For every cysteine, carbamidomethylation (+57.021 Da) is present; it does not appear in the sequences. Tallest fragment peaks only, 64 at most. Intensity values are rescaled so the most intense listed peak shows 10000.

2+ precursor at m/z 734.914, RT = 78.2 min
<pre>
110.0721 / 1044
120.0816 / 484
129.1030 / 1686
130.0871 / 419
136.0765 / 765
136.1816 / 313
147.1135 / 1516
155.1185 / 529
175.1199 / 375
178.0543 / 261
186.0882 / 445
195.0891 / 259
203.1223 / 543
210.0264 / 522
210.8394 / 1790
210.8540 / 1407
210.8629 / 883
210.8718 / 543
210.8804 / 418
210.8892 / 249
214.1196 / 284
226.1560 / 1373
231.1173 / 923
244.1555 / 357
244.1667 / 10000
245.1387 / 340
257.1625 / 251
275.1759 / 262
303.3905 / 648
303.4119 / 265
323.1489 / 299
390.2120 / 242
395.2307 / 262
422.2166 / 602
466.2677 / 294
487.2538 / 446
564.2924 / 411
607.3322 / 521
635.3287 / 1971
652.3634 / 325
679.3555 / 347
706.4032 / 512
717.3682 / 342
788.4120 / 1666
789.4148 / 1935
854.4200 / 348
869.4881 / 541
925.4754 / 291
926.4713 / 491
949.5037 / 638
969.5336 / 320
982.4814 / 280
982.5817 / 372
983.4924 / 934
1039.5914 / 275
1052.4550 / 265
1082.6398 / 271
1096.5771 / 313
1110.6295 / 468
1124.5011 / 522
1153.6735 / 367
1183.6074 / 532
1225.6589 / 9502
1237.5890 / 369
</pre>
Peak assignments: y1 147.11, y2 244.17, y5 487.25, b8 869.49, b9 982.58, b10 1039.59, b11 1110.63, b12 1225.66, y1-H2O 129.10, y1-NH3 130.09, y2-H2O 226.16, a11 1082.64
Shortlist:
#1 AREQVATLIGADPK - 90%
Molecular formula: C63H109N19O21
Calculated monoisotopic mass: 1467.8045 Da
Explained intensity: 48%
Cleavages seen: 6 of 13
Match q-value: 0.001
Species: Drosophila melanogaster
Observed mass: 1467.813 Da

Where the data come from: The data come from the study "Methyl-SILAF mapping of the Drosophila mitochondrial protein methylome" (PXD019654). This one is from Drosophila melanogaster. The digest was prepared with trypsin. Ion dissociation was performed by HCD.